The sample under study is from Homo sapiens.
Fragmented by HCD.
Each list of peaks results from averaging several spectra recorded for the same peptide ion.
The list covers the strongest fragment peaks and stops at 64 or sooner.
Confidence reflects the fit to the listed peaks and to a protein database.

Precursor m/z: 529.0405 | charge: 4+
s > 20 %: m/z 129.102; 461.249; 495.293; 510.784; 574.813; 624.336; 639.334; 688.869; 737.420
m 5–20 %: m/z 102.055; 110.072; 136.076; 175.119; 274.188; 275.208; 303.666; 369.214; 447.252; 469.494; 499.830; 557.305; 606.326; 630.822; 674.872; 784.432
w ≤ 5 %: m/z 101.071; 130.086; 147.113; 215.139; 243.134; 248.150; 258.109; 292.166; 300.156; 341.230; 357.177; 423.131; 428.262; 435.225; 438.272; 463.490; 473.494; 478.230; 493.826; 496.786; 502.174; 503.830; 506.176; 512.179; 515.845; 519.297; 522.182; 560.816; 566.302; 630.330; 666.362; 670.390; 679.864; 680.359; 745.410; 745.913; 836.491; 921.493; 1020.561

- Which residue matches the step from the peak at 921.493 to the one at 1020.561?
  Gap: 99.068 | Match: valine (V) | Residue mass: 99.068

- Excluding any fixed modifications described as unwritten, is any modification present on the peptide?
  No.

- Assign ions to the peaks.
  - 101.07: imm(Q)
- 102.06: imm(E)
- 110.07: imm(H)
- 129.10: y1-H2O
- 130.09: y1-NH3
- 136.08: imm(Y)
- 147.11: y1
- 215.14: internal-EL-CO
- 243.13: internal-EL
- 248.15: y4^2
- 258.11: internal-QE
- 275.21: y2
- 292.17: internal-YK
- 300.16: internal-LEG
- 303.67: y5-H2O^2
- 341.23: b3
- 357.18: internal-ELN
- 369.21: y6^2
- 428.26: b4
- 438.27: y3
- 461.25: b8^2
- 478.23: internal-EGYK
- 495.29: y4
- 510.78: b9^2
- 557.31: b5
- 566.30: b10-NH3^2
- 574.81: b10^2
- 606.33: y5-H2O
- 624.34: y5
- 630.33: b11-H2O^2
- 630.82: b11-NH3^2
- 639.33: b11^2
- 670.39: b6
- 679.86: b12-H2O^2
- 680.36: b12-NH3^2
- 688.87: b12^2
- 737.42: y6
- 745.41: b13^2
- 745.91: b13^2 iso1
- 784.43: b7
- 836.49: y7
- 921.49: b8
- 1020.56: b9

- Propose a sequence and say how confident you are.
  * RLASELNHVQEVLEGYKK, near certain